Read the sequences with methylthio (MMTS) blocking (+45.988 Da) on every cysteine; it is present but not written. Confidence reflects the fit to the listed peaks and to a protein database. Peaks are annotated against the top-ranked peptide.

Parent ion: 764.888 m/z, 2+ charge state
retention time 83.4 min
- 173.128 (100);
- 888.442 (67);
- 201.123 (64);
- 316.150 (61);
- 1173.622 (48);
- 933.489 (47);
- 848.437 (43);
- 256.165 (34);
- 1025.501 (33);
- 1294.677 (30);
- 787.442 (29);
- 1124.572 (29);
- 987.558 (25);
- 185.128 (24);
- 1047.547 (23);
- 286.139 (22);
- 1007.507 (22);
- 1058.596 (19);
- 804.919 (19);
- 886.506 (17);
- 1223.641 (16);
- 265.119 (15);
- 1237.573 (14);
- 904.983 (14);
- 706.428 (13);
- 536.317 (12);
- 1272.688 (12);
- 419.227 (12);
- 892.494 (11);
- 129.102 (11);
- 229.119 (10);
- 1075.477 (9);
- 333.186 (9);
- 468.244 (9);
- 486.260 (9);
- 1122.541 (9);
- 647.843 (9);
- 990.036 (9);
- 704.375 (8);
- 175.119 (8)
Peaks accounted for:
129.102 → a2
175.119 → y1
1075.477 → y9
Assignment: GVIALCIEDGSIHR - 0.60; or TVDGPSGKPWRDGR selected as M+1 - 0.10; or another sequence or form - 0.30
Different peptides fit this precursor.
Neutral mass: 1527.761 Da
Probable second peptide in the scan: LAAVDATVNQVLASR [z=2] - b2 185.128, b3 256.165, y3 333.186, y7 787.442, y8 886.506, y9 987.558, y10 1058.596, y11 1173.622, y12 1272.688

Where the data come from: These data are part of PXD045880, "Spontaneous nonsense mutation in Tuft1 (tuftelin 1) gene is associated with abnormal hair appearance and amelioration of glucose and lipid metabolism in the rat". Taxonomy: Rattus norvegicus. The sample: strain: BXH6 recombinant inbred; material: liver; genotype: Tuft1 nonsense mutant. The digestion used trypsin. Acquisition: HCD on Orbitrap Exploris 480.